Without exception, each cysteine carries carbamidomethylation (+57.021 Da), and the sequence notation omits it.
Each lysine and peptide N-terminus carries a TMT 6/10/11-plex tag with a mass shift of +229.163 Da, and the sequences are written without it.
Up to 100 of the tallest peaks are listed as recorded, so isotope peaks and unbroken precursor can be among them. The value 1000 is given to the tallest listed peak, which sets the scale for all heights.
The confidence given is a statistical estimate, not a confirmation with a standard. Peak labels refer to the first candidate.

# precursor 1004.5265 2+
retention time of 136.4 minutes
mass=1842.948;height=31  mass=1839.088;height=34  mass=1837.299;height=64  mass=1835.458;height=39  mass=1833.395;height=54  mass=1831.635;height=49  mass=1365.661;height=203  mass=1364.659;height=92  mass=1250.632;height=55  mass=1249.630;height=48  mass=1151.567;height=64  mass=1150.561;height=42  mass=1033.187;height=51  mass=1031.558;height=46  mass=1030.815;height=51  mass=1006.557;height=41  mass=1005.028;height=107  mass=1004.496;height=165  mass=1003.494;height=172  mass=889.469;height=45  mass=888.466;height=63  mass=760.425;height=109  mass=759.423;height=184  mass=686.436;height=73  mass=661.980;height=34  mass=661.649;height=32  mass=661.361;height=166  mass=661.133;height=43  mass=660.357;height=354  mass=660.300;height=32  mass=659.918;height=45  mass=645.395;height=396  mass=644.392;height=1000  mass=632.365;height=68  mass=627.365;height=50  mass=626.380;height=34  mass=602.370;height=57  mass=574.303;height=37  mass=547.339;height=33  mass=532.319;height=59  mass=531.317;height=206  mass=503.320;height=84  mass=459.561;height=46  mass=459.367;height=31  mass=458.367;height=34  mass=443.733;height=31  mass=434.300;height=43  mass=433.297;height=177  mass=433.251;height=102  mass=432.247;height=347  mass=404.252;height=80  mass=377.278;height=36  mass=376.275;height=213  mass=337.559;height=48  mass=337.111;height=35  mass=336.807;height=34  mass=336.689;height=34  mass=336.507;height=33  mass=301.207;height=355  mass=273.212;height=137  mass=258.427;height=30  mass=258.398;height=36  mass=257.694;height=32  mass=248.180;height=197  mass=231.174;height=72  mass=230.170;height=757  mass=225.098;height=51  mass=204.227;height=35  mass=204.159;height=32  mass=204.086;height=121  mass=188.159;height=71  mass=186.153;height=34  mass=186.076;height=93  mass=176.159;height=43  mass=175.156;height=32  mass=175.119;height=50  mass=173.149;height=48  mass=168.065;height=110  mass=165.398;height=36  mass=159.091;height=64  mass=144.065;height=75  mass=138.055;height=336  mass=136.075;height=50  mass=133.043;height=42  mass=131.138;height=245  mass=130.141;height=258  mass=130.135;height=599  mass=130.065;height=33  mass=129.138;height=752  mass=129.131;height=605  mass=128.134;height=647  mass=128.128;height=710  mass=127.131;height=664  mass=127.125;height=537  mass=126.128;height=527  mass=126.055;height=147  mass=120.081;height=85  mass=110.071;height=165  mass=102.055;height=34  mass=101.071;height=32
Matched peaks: 376.275 (y1), 433.297 (y2), 547.339 (y3), 644.392 (y4), 301.207 (b1), 432.247 (b2), 531.317 (b3), 660.357 (b4), 759.423 (b5), 888.466 (b6), 1150.561 (b8), 1249.630 (b9), 1364.659 (b10), 626.380 (y4-H2O), 627.365 (y4-NH3), 273.212 (a1), 404.252 (a2), 503.320 (a3), 632.365 (a4), 102.055 (immonium E), 120.081 (immonium F), 230.170 (tag ion), 126.128 (reporter ion), 127.125 (reporter ion), 127.131 (reporter ion), 128.128 (reporter ion), 128.134 (reporter ion), 129.131 (reporter ion), 129.138 (reporter ion), 130.135 (reporter ion), 130.141 (reporter ion), 131.138 (reporter ion), 231.174 (tag ion M+1), 377.278 (y1 M+1), 433.251 (b2 M+1), 434.300 (y2 M+1), 532.319 (b3 M+1), 645.395 (y4 M+1), 661.361 (b4 M+1), 760.425 (b5 M+1), 889.469 (b6 M+1), 1250.632 (b9 M+1)
Likeliest peptide: AMVEVEDFVDPNGK
Chance of being right: 0.99
Other contenders: none found
Mods: only the fixed ones; Formula: C83[13C]8H144N18[15N]2O28S; Theoretical neutral mass: 2007.0389 Da; Measured neutral mass: 2007.038 Da; Order not fixed by the main ion series: D7-F8

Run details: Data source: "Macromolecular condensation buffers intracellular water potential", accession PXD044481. Derived from Mus musculus. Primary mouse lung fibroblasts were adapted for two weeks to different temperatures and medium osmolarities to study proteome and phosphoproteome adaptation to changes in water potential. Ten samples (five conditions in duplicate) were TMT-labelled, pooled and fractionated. The sample: material: primary lung fibroblasts; tmt channels: control, hypoosmotic, hyperosmotic, low temperature, high temperature (duplicates) mixed in one run. Proteolysis was carried out with trypsin. Instrument: Q Exactive, HCD.